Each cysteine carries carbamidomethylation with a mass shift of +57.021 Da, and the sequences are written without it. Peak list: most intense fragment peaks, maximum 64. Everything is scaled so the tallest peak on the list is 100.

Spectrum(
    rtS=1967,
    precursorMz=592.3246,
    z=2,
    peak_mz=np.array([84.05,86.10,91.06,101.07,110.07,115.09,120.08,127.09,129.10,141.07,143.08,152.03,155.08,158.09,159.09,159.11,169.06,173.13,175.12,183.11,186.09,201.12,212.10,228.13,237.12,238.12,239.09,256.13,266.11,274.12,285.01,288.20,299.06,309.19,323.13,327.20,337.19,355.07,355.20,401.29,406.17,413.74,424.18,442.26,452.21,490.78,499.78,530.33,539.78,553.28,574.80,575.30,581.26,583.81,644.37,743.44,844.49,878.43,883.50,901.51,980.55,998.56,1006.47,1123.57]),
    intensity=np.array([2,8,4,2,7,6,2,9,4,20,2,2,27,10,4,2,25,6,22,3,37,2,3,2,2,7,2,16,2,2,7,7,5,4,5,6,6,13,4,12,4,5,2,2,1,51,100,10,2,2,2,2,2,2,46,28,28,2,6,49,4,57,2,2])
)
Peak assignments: 175.12 = y1 | 288.20 = y2 | 401.29 = y3 | 530.33 = y4 | 644.37 = y5 | 743.44 = y6 | 844.49 = y7 | 901.51 = y8 | 998.56 = y9 | 499.78 = y9^2+ | 186.09 = b2 | 413.74 = y7-18^2+ | 883.50 = y8-18 | 442.26 = y8-18^2+ | 980.55 = y9-18 | 490.78 = y9-18^2+ | 169.06 = b2-17 | 266.11 = b3-17 | 323.13 = b4-17 | 424.18 = b5-17 | 878.43 = b9-18 | 158.09 = a2 | 583.81 = p-17^2+ | 127.09 = int. PG-28 | 155.08 = int. PG | 173.13 = int. TV-28 | 183.11 = int. TV-18 | 201.12 = int. TV | 212.10 = int. NP | 238.12 = int. PGT-18 | 256.13 = int. PGT | 355.20 = int. PGTV | 84.05 = imm. E-18 | 86.10 = imm. L/I
Proposed peptide: ANPGTVNELLR
Match confidence: almost certain
Mods: none | Molecular formula: C50H86N16O17 | Precursor mass error: -0.9 ppm | Intensity explained: 83% | Backbone bonds with an ion: 9 of 10 | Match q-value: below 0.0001 | Organism: Caulobacter vibrioides | Precursor neutral mass: 1182.635 Da | Residues whose order the peaks leave open: A1-N2

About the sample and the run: The sample material stems from Caulobacter vibrioides. Experimental condition: strain: NA1000 derivative; material: cells; extract: anti-FLAG co-immunoprecipitation after formaldehyde crosslinking. For digestion, trypsin was used. Fragmentation: HCD; instrument: Q Exactive Plus.